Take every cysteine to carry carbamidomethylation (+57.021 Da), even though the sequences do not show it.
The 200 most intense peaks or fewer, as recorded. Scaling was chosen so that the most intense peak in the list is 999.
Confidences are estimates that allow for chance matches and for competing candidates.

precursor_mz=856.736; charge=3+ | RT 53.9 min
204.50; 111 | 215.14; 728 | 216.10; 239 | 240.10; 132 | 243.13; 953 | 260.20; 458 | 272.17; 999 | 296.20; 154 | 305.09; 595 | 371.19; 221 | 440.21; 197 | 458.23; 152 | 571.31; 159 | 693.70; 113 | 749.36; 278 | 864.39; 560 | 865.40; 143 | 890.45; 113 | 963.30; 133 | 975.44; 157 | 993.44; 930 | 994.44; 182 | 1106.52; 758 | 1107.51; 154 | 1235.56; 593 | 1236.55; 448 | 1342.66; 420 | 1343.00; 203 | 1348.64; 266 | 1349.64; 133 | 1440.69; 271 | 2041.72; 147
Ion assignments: y2 +LK at 260.20, y7 at 749.36, y8 +D at 864.39, y9 +E at 993.44, y10 +I at 1106.52, y11 +E at 1235.56, y12 +L at 1348.64, b2 +IE at 243.13, b3 +Q at 371.19, b4 +S at 458.23, b5 +L at 571.31, y9-H2O at 975.44, b4-H2O at 440.21, a2 at 215.14, int. QS at 216.10, y8 M+1 at 865.40, y9 M+1 at 994.44, y12 M+1 at 1349.64
Proposed peptides: {"IEQSLSEAM(+15.99)SQLEIEDSSAEDLK": "99%"}
Elemental formula: C105H174N26O46S; Calculated mass: 2567.1796 Da; Bonds covered: 11 of 22; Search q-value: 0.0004; Taxon: Sordaria macrospora; Order not fixed by the main ion series: I1-E2, S6-Q11, S17-D21, L22-K23

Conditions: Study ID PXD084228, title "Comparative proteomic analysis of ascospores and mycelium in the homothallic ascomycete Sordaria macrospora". Organism of origin: Sordaria macrospora. Recorded for this sample: genotype: wild type; medium: SWG medium. Peptides were produced with trypsin as the protease. Acquired on Q Exactive HF with HCD.